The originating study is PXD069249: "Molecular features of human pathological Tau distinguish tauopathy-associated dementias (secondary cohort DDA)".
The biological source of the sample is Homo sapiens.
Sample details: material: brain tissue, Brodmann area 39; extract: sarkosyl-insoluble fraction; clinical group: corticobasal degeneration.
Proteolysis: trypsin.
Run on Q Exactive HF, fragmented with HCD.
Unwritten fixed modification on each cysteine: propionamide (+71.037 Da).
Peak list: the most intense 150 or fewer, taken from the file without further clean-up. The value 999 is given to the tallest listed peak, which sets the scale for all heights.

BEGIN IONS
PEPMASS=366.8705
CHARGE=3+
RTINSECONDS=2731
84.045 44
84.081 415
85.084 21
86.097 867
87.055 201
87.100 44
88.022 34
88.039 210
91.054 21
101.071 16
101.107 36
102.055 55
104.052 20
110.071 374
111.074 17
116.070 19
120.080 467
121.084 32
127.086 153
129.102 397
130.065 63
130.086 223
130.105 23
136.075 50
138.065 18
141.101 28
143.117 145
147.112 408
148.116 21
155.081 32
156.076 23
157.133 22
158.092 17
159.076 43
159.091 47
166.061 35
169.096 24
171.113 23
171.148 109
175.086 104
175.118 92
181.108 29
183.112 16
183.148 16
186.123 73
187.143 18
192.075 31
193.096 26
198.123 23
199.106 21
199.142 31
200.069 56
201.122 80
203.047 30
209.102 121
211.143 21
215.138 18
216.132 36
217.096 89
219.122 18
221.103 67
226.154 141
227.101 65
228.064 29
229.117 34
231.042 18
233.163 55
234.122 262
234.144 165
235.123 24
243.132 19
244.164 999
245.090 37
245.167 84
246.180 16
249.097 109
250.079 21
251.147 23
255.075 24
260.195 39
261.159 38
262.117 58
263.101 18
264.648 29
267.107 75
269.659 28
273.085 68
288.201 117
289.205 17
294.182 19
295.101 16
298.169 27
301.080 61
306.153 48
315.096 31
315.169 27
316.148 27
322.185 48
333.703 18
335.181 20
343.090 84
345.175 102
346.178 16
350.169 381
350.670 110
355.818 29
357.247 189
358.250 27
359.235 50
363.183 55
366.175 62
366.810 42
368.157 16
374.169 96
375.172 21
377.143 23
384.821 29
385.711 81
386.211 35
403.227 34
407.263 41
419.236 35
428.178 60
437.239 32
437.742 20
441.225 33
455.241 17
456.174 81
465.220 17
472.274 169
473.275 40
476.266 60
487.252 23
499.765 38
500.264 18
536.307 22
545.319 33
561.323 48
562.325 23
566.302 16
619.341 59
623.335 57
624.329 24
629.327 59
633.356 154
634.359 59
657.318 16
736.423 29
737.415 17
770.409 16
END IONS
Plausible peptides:
1) GPAHLFIESK (confident)
Modifications: none
Elemental formula: C51H79N13O14
Precursor mass error: +2.5 ppm
Species: Homo sapiens
Order not shown by the fragments: G1-P2
Labelled peaks: 84.045 -> imm E-H2O; 84.081 -> imm K-NH3; 85.084 -> imm K-NH3+i; 86.097 -> imm L/I; 87.100 -> imm L/I+i; 101.107 -> imm K; 102.055 -> imm E; 110.071 -> imm H; 111.074 -> imm H+i; 120.080 -> imm F; 121.084 -> imm F+i; 127.086 -> a2; 129.102 -> y1-H2O; 130.086 -> y1-NH3; 130.105 -> y1-H2O+i; 147.112 -> y1; 148.116 -> y1+i; 155.081 -> b2; 198.123 -> a3; 216.132 -> y2-H2O; 234.144 -> y2; 322.185 -> AHL internal; 335.181 -> a4; 345.175 -> y3-H2O; 346.178 -> y3-H2O+i; 363.183 -> b4; 437.239 -> y7²⁺; 437.742 -> y7²⁺+i; 476.266 -> b5; 623.335 -> b6; 736.423 -> b7